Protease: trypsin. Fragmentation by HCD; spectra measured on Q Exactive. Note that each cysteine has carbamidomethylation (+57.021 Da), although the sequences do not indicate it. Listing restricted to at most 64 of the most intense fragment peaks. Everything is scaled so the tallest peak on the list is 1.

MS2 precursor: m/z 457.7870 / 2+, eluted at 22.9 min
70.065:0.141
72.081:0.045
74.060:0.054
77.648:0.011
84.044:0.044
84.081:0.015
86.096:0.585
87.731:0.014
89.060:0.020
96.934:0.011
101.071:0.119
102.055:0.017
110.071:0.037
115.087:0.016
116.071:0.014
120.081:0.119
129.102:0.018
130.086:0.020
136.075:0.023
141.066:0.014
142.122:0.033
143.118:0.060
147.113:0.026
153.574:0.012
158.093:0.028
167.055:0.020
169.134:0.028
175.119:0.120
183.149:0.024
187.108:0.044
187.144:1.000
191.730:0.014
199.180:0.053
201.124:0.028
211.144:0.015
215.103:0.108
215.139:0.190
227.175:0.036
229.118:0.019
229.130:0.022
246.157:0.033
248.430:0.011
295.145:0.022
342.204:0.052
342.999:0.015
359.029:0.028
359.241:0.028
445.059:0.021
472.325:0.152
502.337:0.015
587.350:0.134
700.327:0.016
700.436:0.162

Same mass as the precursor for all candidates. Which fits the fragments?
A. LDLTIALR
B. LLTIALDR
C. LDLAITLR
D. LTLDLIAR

Candidate D.

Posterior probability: 99%
Peaks accounted for: Imm-T (74.060) | Imm-L/I (86.096) | y1-NH3 (158.093) | y1 (175.119) | a2 (187.144) | int. LI-CO (199.180) | int. LD-CO (201.124) | b2 (215.139) | int. LI (227.175) | int. LD (229.118) | y2-NH3 (229.130) | y2 (246.157) | y6-NH3++ (342.204) | y3 (359.241) | y4 (472.325) | y5 (587.350) | y6 (700.436)